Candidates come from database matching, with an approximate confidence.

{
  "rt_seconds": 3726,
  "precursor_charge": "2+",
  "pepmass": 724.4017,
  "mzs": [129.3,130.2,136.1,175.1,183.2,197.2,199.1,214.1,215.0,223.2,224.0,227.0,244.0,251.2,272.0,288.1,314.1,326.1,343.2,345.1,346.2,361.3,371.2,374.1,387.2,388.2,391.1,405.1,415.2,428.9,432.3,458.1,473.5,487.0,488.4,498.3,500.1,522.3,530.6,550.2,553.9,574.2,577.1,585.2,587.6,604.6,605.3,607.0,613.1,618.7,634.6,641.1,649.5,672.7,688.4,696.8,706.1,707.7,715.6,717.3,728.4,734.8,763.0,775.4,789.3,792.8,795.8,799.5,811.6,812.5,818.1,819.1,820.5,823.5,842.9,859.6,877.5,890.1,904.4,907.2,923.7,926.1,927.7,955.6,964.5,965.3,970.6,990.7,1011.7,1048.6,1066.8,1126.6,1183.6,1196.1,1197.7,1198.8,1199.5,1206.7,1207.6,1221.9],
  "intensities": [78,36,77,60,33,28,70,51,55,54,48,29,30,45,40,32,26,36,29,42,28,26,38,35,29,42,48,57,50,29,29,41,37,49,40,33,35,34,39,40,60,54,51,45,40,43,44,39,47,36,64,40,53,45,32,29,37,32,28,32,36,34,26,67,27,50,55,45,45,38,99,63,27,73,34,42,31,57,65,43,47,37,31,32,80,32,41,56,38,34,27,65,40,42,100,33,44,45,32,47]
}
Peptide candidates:
- HIADLVAGIASGAPR - firm, 99%
Theoretical neutral mass: 1446.7943 Da
Precursor mass error: -3.8 ppm
Share of listed intensity explained: 16%
Backbone bonds with an ion: 10 of 14
Protein match: DNA repair protein RadA (radA, A0AAX3WEV8)
Taxon: Methylorubrum extorquens
Order not shown by the fragments: H1-I2, G8-S11
Annotation: 175.1 -> y1; 223.2 -> a2; 251.2 -> b2; 272.0 -> y2; 343.2 -> y3; 550.2 -> b5; 649.5 -> b6; 715.6 -> precursor-H2O++; 728.4 -> y8; 799.5 -> y9; 1011.7 -> y11; 1048.6 -> b11; 1126.6 -> y12; 1197.7 -> y13; 1198.8 -> y13 isotope

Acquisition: Derived from Methylorubrum extorquens PA1. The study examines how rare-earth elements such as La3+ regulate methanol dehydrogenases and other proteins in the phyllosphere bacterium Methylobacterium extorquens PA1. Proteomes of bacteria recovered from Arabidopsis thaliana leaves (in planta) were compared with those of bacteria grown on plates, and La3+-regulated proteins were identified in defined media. Recorded for this sample: strain: PA1; material: bacterial cells. Digestion enzyme: trypsin. Instrument: Orbitrap Fusion (fragmentation by HCD). The fragment scans are low resolution (about ±0.5 m/z).